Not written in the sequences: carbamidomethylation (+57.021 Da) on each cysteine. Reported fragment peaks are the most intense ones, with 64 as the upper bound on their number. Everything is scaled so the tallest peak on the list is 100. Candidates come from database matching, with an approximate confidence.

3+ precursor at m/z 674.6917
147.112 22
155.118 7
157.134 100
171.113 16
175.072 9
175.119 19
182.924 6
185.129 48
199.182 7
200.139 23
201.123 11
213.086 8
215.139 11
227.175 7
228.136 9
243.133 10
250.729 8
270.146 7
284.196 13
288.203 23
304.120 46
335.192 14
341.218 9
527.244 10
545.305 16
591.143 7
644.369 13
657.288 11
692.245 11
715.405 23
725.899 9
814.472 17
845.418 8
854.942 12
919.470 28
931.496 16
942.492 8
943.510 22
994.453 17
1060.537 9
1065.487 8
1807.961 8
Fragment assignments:
175.119	y1 +R
288.203	y2 +L
545.305	y4 +QE
644.369	y5 +V
715.405	y6 +A
814.472	y7 +V
943.510	y8 +E
725.899	y12²⁺
854.942	y14²⁺ +EE
919.470	y15²⁺ +E
185.129	b2 +AL
942.492	b8
157.134	a2
171.113	VA internal
215.139	LE-CO internal
243.133	LE internal
Hits:
1) ALEEETRIHEVAVQELR: almost certain
PTMs: none | Calculated monoisotopic mass: 2021.0542 Da | Error: -0.4 ppm | Intensity explained: 55% | Protein match: Myosin heavy chain 14 (MYH14, A0AAA9S4Q7) | Protein's organism: Bos taurus | Observed mass: 2021.053 Da

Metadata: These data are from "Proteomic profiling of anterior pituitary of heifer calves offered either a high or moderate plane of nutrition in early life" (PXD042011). The sample comes from Bos taurus. Conditions of this sample: material: anterior pituitary; time: 21 weeks of age. Digestion of the proteins employed trypsin. Tandem mass spectra were obtained on Q Exactive HF by means of HCD fragmentation.